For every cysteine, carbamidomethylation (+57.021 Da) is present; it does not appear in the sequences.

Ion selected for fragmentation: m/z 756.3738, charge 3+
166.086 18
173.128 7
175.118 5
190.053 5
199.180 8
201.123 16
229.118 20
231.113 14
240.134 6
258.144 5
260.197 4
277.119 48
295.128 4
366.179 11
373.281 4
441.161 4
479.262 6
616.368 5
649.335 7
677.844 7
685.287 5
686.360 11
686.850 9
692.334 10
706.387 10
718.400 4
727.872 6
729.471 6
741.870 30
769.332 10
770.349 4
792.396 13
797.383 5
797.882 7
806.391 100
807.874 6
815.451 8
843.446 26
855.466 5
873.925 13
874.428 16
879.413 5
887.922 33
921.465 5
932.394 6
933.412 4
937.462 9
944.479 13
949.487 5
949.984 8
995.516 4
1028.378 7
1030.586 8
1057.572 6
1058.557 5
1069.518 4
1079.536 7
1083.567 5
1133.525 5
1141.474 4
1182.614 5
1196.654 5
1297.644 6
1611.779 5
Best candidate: VEHINLHPELDGQEYVVEF (very strong)
Molecular formula: C103H151N25O33
Calculated monoisotopic mass: 2266.0906 Da
Precursor error: +3.9 ppm
From protein: DNA topoisomerase 1 (TOP1, P11387)
Protein positions: 509-527
Organism: Homo sapiens
Observed mass: 2266.100 Da
Termini: one end was not made by the enzyme
Stretches of unproven order: V1-E2, N5-L6, P8-L10
Interpreted peaks: y1 = 166.086, y2 = 295.128, b2 = 229.118, b3 = 366.179, b4 = 479.262, b4^2 = 240.134, b6 = 706.387, b7 = 843.446, b10 = 1182.614, b11 = 1297.644, b11^2 = 649.335, b12^2 = 677.844, b13^2 = 741.870, b14 = 1611.779, b14^2 = 806.391, b15^2 = 887.922, b16^2 = 937.462, y2-H2O = 277.119, b14-H2O^2 = 797.383, b14-NH3^2 = 797.882, b15-NH3^2 = 879.413, a2 = 201.123, a7 = 815.451

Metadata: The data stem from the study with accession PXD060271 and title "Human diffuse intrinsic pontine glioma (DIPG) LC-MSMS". Organism of origin: Homo sapiens. Experimental condition: material: cells; extract: anti-Flag immunoprecipitation. Digested with trypsin. The fragmentation method was HCD, and the measurements were made on Q Exactive HF.